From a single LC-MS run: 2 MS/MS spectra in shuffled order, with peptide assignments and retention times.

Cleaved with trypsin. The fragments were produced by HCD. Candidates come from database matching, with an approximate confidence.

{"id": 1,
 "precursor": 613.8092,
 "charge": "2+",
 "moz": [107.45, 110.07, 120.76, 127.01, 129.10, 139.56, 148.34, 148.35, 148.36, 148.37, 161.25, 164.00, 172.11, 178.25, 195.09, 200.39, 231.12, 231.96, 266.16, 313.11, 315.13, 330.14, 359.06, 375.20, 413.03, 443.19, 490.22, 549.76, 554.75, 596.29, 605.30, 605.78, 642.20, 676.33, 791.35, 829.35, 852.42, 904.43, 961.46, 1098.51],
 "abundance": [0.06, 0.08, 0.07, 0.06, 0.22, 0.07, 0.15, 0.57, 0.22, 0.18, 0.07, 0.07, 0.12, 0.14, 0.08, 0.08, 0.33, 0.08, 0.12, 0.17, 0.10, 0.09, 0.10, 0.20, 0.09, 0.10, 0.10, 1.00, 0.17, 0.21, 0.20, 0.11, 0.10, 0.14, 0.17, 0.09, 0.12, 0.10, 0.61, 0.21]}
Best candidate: KHGIDVSDNNK [0.99]
Peak assignments: [(549.76, "y10 2+"), (961.46, "y9"), (129.10, "y1-H2O"), (1098.51, "y10"), (375.20, "y3"), (605.30, "prec-NH3 2+"), (791.35, "y7"), (676.33, "y6"), (266.16, "b2"), (852.42, "b8"), (490.22, "y4"), (904.43, "y8"), (195.09, "internal-HG"), (110.07, "Imm-H")]
Retention time: 37.4 min

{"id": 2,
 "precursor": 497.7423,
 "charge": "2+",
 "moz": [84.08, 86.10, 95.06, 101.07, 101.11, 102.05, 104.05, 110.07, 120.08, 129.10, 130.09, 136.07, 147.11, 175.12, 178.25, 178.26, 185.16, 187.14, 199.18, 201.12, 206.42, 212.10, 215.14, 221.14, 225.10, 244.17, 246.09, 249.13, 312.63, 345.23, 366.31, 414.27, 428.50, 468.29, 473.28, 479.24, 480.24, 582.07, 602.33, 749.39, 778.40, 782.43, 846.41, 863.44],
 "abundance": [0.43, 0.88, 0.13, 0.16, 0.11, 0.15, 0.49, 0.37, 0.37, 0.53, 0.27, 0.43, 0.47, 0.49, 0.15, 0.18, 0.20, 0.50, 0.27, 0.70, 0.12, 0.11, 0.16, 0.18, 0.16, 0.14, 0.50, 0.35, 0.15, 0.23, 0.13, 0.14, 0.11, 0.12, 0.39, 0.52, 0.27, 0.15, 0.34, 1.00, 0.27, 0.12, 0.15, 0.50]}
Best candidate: MNFEQGLR [0.99]
Peak assignments: [(749.39, "y6"), (86.10, "Imm-L/I"), (246.09, "b2"), (863.44, "y7"), (175.12, "y1"), (104.05, "Imm-M"), (473.28, "y4"), (120.08, "Imm-F"), (602.33, "y5"), (345.23, "y3"), (101.07, "Imm-Q"), (846.41, "y7-NH3"), (102.05, "Imm-E")]
Retention time: 75.6 min